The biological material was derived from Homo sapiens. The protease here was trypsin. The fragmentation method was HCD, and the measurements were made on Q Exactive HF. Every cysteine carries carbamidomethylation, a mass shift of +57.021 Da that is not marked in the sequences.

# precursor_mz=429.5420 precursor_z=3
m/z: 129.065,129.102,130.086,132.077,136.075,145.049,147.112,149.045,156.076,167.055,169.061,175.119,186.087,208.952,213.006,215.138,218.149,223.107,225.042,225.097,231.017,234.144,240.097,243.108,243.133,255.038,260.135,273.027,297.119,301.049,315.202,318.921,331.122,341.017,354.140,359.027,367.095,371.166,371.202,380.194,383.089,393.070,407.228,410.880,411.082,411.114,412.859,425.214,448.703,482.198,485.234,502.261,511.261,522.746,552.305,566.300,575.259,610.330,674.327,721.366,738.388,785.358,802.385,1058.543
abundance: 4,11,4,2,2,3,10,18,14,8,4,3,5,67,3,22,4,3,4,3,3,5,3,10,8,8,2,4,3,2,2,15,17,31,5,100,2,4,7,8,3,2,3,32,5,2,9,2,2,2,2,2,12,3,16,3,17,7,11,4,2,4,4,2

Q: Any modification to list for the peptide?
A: Yes, report oxidation on M9.

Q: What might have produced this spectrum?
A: LEGGQQVGM[+15.9949]HSK
Conf.: 99%

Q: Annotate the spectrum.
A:
147.112  y1
234.144  y2
371.202  y3
575.259  y5
674.327  y6
802.385  y7
522.746  y10++
243.133  b2
485.234  b5
129.102  y1-H2O
130.086  y1-NH3
511.261  y5-CH4SO
610.330  y6-CH4SO
738.388  y7-CH4SO
785.358  y7-NH3
215.138  a2

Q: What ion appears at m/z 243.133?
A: m/z 243.133 is labelled b2, which refers to the first 2 residues (LE), charge 1+.

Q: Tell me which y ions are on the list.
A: y1, y2, y3, y5, y6, y7 and y10.